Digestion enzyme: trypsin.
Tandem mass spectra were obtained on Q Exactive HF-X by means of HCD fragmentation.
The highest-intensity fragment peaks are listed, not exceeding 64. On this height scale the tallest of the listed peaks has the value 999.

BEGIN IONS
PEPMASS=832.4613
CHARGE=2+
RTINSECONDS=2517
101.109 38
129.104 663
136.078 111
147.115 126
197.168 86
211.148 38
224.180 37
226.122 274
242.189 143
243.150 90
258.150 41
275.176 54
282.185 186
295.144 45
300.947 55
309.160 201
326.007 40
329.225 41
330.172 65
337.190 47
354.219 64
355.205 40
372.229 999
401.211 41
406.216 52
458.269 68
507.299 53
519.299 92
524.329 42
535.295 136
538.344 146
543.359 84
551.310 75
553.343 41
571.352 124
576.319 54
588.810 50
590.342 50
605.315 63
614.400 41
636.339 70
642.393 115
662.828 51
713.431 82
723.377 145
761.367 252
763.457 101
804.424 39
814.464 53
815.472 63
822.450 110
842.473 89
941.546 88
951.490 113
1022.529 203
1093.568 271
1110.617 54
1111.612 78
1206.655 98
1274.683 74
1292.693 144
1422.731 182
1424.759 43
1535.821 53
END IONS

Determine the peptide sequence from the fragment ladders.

The precursor at m/z 832.4613, charge 2+, has a neutral mass of 1662.908 Da.

Here is the y series, read from the C-terminus and starting from water plus a proton (19.018):
y1 147.115: +128.097 = K
y2 275.176: +128.061 = Q
y3 372.229: +97.053 = P
y4 535.295: +163.066 = Y
y5 636.339: +101.044 = T
y6 723.377: +87.038 = S
y7 822.450: +99.073 = V
y8 951.490: +129.040 = E
y9 1022.529: +71.039 = A
y10 1093.568: +71.039 = A
y11 1206.655: +113.087 = L/I
y13 1422.731: +216.076 = maybe D + T, or E + S; order not shown
y14 1535.821: +113.090 = L/I
The gap from the last y ion to the whole peptide (MH+) is 128.09, which corresponds to K

b-ion series, N-terminus onward, starting at 1.007 (a proton):
b2 242.189: +241.182 = maybe K + L/I; order not shown
b3 329.225: +87.036 = S
b4 458.269: +129.044 = E
b5 571.352: +113.083 = L/I
b6 642.393: +71.041 = A
b7 713.431: +71.038 = A
b8 842.473: +129.042 = E
b9 941.546: +99.073 = V
b? 1292.693: +351.147 = a stretch of undetermined residues
Gap between the last b ion and the whole peptide (MH+, less water): 353.21 = a stretch of undetermined residues

Matched peptide: KLSELAAEVSTYPQK. Calculated mass: 1662.883 Da. Note that the steps do not separate L from I.

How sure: almost certain
What each peak is: 101.109 = a1; 129.104 = y1-H2O; 136.078 = immonium Y; 147.115 = y1; 224.180 = b2-H2O; 226.122 = internal-PQ; 242.189 = b2; 258.150 = y2-NH3; 275.176 = y2; 329.225 = b3; 330.172 = internal-LSE; 354.219 = y3-H2O; 355.205 = y3-NH3; 372.229 = y3; 401.211 = internal-SELA; 458.269 = b4; 535.295 = y4; 543.359 = a5; 553.343 = b5-H2O; 571.352 = b5; 614.400 = a6; 636.339 = y5; 642.393 = b6; 713.431 = b7; 723.377 = y6; 822.450 = y7; 842.473 = b8; 941.546 = b9; 951.490 = y8; 1022.529 = y9; 1093.568 = y10; 1111.612 = b11-H2O; 1206.655 = y11; 1274.683 = b12-H2O; 1292.693 = b12; 1422.731 = y13; 1535.821 = y14